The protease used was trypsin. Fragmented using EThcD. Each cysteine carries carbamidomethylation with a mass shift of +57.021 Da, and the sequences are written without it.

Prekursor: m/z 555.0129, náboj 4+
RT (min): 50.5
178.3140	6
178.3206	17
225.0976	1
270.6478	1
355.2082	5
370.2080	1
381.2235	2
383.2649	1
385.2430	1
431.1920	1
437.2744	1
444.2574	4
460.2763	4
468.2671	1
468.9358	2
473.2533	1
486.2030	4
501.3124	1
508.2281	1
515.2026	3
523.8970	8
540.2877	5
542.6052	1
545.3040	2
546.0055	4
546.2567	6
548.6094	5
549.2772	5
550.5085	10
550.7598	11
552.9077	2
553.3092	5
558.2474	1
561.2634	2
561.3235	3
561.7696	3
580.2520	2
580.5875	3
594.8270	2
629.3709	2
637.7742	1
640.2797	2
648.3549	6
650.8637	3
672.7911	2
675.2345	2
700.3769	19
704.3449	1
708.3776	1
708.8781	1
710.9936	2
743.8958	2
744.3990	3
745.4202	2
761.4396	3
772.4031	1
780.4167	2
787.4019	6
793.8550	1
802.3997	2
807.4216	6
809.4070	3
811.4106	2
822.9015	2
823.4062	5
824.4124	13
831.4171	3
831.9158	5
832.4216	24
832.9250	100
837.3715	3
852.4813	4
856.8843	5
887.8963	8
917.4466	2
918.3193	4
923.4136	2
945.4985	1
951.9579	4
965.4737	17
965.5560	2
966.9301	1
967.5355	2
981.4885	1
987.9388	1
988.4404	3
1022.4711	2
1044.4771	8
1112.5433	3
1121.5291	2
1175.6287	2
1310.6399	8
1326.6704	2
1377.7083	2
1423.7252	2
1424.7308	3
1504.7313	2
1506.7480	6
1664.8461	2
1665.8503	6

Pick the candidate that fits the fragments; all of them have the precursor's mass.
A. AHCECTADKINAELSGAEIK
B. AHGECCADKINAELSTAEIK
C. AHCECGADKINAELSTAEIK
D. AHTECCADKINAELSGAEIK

(C)

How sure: firm, 99%
Ion assignments: 381.2235 [y7++] | 444.2574 [z4] | 460.2763 [y4] | 473.2533 [z9++] | 486.2030 [b13+++] | 515.2026 [c4] | 523.8970 [b14+++] | 545.3040 [z5] | 550.5085 [precursor-H2O++++] | 550.7598 [precursor-NH3++++] | 552.9077 [b15+++] | 561.3235 [y5] | 580.2520 [c10++] | 594.8270 [y11++] | 648.3549 [y6] | 650.8637 [z12++] | 672.7911 [c12++] | 675.2345 [c5] | 708.3776 [z13++] | 708.8781 [z13++ 13C] | 743.8958 [z14++] | 744.3990 [z14++ 13C] | 745.4202 [z7] | 761.4396 [y7] | 772.4031 [z15++] | 780.4167 [y15++] | 793.8550 [c14++] | 837.3715 [c15++] | 887.8963 [c16++] | 918.3193 [c8] | 923.4136 [c17++] | 945.4985 [z9] | 987.9388 [c18++] | 988.4404 [c18++ 13C] | 1044.4771 [c19++]